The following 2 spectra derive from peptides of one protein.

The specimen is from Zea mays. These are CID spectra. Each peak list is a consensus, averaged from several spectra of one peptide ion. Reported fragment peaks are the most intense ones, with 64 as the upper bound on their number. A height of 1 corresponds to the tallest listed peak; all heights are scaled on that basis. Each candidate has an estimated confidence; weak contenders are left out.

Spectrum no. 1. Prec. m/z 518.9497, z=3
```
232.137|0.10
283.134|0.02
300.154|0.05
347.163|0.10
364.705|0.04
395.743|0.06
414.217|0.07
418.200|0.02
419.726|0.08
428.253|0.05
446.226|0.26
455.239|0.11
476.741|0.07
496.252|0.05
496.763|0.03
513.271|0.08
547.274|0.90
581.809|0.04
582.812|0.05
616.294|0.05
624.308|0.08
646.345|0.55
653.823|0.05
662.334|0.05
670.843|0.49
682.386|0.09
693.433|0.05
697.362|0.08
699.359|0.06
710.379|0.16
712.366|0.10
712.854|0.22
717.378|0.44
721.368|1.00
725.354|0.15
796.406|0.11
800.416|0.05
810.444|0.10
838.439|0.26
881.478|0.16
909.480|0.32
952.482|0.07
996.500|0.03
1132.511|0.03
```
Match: ITGRPNAQAVTVDGR
Probability: 0.99
What each peak is: 232.137: y2; 283.134: internal PNA; 347.163: y3; 414.217: y8-H2O(2+); 419.726: b8(2+); 428.253: b4; 446.226: y4; 455.239: b9(2+); 496.252: b10-NH3(2+); 513.271: p-NH3(3+); 547.274: y5; 646.345: y6; 653.823: b13-NH3(2+); 662.334: b13(2+); 670.843: y13(2+); 682.386: a7; 699.359: y7-H2O; 710.379: b7; 712.366: y14-H2O(2+); 712.854: y14-NH3(2+); 717.378: y7; 721.368: y14(2+); 810.444: a8; 838.439: b8; 881.478: a9; 909.480: b9

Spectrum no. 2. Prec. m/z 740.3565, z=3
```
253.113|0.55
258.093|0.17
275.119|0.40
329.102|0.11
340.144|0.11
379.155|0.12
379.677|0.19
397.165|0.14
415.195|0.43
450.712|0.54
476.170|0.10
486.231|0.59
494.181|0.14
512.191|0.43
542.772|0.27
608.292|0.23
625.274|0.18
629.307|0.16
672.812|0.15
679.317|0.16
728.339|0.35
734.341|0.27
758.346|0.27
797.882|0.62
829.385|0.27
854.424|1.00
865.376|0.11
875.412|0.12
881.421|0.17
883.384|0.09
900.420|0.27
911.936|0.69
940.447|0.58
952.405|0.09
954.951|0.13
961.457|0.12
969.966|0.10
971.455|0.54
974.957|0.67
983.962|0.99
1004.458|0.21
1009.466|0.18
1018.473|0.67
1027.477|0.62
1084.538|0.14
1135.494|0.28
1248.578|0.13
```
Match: HHPGSIEAAAIMEHILDGSSF
Probability: 0.99
What each peak is: 253.113: y2; 275.119: b2; 340.144: y3; 379.155: y4-H2O; 379.677: b7(2+); 397.165: y4; 415.195: b8(2+); 450.712: b9(2+); 486.231: b10(2+); 494.181: y5-H2O; 512.191: y5; 542.772: b11(2+); 608.292: b12(2+); 625.274: y6; 629.307: b6; 672.812: b13(2+); 734.341: p-H2O(3+); 758.346: b7; 797.882: b15(2+); 829.385: b8; 854.424: b16(2+); 875.412: y8; 900.420: b9; 911.936: b17(2+); 940.447: b18(2+); 971.455: b10; 974.957: b19-H2O(2+); 983.962: b19(2+); 1004.458: y9; 1018.473: b20-H2O(2+); 1027.477: b20(2+); 1084.538: b11; 1135.494: y10; 1248.578: y11

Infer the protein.
Phenylalanine/tyrosine ammonia-lyase (PAL1, Q8VXG7).

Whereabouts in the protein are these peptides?
ITGRPNAQAVTVDGR (203-217), HHPGSIEAAAIMEHILDGSSF (297-317).

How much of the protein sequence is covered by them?
5%, that is 36 of 703 residues.